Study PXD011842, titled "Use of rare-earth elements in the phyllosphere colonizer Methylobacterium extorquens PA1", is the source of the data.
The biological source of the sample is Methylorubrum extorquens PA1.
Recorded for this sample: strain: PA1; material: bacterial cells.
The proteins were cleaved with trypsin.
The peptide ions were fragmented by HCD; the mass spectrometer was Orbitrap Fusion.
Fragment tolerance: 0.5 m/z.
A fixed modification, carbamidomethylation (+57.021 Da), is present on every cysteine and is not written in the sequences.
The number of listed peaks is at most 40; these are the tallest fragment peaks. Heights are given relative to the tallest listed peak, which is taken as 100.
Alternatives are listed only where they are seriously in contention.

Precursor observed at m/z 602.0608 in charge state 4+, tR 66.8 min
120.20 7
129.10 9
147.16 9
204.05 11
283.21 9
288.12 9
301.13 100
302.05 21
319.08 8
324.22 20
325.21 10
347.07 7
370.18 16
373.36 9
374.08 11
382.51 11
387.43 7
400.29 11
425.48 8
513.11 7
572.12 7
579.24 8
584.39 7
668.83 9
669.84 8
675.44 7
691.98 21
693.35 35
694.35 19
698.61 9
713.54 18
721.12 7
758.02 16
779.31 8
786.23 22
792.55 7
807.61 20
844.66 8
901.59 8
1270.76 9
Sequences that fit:
1. WHPGTNVGMGK[+43.0058]DHTLFALVPGK: good
Modifications: carbamylation on K11
Formula: C109H165N31O29S
Monoisotopic mass: 2404.2110 Da
Error: +1.3 ppm
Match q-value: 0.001
Protein match: Large ribosomal subunit protein bL27 (rpmA, A9VYM7)
Measured neutral mass: 2404.214 Da
Assigned peaks: 120.20 immonium F, 129.10 y1-18, 147.16 y1, 204.05 y2, 283.21 y3-18, 301.13 y3, 324.22 b2, 347.07 b6(2+), 400.29 y4, 425.48 b8(2+), 579.24 b5, 584.39 y6, 675.44 b6-18, 693.35 b6, 694.35 b6 iso1, 713.54 y13(2+), 779.31 y14(2+), 792.55 b7, 807.61 y15(2+), 844.66 y8